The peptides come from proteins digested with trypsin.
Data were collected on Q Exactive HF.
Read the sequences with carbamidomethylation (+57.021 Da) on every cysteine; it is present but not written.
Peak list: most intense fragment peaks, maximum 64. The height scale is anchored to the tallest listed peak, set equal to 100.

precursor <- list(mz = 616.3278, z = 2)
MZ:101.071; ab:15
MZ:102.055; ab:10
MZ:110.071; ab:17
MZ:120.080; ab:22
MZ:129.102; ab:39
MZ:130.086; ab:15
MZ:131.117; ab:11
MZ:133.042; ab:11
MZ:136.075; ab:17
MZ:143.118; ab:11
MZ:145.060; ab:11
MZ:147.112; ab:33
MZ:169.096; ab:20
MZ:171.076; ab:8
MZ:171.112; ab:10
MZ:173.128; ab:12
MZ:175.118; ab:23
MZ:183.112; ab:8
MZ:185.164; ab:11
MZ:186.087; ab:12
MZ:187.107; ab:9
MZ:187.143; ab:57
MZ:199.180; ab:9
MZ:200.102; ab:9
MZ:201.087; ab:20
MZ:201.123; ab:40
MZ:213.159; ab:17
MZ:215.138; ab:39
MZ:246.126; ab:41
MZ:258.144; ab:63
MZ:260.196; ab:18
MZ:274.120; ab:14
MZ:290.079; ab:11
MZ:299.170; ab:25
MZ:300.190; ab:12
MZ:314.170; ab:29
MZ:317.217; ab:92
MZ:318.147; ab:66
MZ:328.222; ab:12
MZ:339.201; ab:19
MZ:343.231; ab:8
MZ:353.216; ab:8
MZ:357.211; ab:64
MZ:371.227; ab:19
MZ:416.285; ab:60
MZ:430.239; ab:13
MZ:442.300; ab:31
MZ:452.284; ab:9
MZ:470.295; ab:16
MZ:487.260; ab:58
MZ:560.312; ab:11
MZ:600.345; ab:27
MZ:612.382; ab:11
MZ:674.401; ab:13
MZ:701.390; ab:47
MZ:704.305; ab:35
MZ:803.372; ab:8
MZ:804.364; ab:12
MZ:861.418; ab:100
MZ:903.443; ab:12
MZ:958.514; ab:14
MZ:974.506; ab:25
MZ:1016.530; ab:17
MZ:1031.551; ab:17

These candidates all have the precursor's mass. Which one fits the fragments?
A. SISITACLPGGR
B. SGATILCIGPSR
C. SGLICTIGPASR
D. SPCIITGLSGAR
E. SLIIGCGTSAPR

C = SGLICTIGPASR. Ion types: b and y; matched: 2 for A, 2 for B, 10 for C, 2 for D and 3 for E.

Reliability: 0.99
Annotation:
* 133.042 = immonium C(cam)
* 145.060 = b2
* 175.118 = y1
* 258.144 = b3
* 339.201 = int IGPA
* 343.231 = a4
* 353.216 = b4-H2O
* 371.227 = b4
* 430.239 = y4
* 487.260 = y5
* 600.345 = y6
* 701.390 = y7
* 861.418 = y8
* 974.506 = y9